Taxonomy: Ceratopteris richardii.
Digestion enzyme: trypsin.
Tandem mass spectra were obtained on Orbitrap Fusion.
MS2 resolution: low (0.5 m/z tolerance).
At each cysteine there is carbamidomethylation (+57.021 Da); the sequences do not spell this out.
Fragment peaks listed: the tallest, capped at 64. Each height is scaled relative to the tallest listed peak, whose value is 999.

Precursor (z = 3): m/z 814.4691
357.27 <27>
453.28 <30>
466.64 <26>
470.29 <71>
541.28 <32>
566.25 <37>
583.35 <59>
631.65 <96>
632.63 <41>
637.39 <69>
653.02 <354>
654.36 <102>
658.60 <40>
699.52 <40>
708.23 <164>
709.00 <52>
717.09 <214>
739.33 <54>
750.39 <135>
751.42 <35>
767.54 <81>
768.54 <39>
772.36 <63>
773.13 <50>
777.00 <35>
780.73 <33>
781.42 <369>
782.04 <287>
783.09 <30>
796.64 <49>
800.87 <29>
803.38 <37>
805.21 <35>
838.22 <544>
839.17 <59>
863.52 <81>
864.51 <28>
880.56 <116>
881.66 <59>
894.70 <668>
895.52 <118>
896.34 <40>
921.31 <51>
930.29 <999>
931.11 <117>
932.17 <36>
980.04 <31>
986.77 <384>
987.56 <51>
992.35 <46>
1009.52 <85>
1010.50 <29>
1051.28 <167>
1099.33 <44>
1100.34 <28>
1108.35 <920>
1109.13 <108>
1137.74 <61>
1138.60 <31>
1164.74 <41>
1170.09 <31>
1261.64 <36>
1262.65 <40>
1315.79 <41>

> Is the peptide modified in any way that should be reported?
No, none.

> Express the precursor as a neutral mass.
Using (m/z − 1.00728) × 3, the mass is 2440.385 Da.

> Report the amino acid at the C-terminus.
It is lysine (K).

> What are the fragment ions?
b4-NH3+ (453.28); b4+ (470.29); b5+ (583.35); b6-NH3+ (637.39); y11++ (653.02); b6+ (654.36); b12++ (699.52); y12-H2O++ or y12-NH3++ (708.23); y12++ (717.09); b7-NH3+ (750.39); b7-NH3+ isotope (751.42); b7+ (767.54); b7+ isotope (768.54); y13++ (781.42); y7+ (803.38); y14++ (838.22); b8-NH3+ (863.52); b8-NH3+ isotope (864.51); b8+ (880.56); b8+ isotope (881.66); y15++ (894.70); y16++ (930.29); y17++ (986.77); b9+ (1009.52); b9+ isotope (1010.50); y18++ (1051.28); y19++ (1108.35); b10+ (1137.74); b10+ isotope (1138.60); y20++ (1164.74)

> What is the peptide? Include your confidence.
- LLNELALLEQPYIKDDSLLIK | near certain, 99%

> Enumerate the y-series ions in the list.
y7, y11, y12, y13, y14, y15, y16, y17, y18, y19 and y20.

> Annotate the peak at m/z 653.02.
The ion observed at m/z 653.02 is y11++. It represents the last 11 residues (PYIKDDSLLIK), charge 2+.

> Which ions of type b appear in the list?
b4, b5, b6, b7, b8, b9, b10 and b12.